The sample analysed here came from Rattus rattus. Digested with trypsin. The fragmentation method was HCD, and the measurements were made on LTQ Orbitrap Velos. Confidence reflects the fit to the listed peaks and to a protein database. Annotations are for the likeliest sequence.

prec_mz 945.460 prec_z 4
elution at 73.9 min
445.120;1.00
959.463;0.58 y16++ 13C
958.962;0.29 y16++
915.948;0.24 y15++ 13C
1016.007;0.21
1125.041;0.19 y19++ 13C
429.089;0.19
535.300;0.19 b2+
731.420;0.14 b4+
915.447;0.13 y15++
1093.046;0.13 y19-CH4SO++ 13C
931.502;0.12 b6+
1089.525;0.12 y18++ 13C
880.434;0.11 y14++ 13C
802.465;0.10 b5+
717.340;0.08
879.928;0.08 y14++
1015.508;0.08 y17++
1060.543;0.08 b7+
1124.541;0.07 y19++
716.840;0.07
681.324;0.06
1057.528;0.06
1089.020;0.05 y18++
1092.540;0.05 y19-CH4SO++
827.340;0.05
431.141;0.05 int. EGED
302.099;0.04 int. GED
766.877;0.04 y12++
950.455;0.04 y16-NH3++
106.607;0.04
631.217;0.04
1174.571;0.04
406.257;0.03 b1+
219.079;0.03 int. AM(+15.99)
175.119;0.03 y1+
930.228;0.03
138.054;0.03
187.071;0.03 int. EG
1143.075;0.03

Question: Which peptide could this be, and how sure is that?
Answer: (+304.21)-TEPVAEEGEDAVAM(+15.99)LSAPETLTEEEQEELRR
Certainty: 0.99
Alternative assignments: none in contention